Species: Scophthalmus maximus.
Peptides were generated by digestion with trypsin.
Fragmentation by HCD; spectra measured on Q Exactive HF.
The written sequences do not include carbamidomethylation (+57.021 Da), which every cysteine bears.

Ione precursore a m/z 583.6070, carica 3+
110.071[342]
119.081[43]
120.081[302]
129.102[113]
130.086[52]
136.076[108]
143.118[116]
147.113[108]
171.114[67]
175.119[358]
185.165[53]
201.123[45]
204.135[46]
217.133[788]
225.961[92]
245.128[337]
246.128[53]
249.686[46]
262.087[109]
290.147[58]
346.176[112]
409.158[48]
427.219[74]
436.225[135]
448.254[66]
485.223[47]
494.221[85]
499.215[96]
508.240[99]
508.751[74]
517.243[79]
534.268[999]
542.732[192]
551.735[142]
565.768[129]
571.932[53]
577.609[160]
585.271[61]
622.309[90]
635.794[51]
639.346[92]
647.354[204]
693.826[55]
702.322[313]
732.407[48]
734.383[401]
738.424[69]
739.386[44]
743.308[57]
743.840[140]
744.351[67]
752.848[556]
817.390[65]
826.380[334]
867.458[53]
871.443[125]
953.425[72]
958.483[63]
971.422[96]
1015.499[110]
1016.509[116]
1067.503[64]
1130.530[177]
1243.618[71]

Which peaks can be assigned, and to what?
534.27 y4, 217.13 a2, 752.85 y13^2, 734.38 y6, 175.12 y1, 110.07 immonium H, 245.13 b2, 826.38 y14^2, 702.32 y12^2, 120.08 immonium F, 647.35 y5, 542.73 b10-H2O^2, 1130.53 y10, 577.61 precursor-H2O^3, 551.74 b10^2, 743.84 y13-H2O^2, 436.23 y7^2, 565.77 y10^2, 871.44 y7, 1016.51 y9 13C, 346.18 b3, 1015.50 y9, 262.09 internal-TC, 499.22 b9-H2O^2, 622.31 y11^2, 517.24 y4-NH3, 427.22 y7-H2O^2, 1243.62 y11, 958.48 y8, 290.15 y2, 409.16 internal-FTC, 201.12 internal-SI

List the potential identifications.
PFTCLDGSHSIPFDR
Assignment confidence: secure
Other candidates: none

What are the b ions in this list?
b2, b3 and b10.

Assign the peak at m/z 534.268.
That peak, m/z 534.268, is y4: the last 4 residues (PFDR), charge 1+.

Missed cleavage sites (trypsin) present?
The peptide contains none.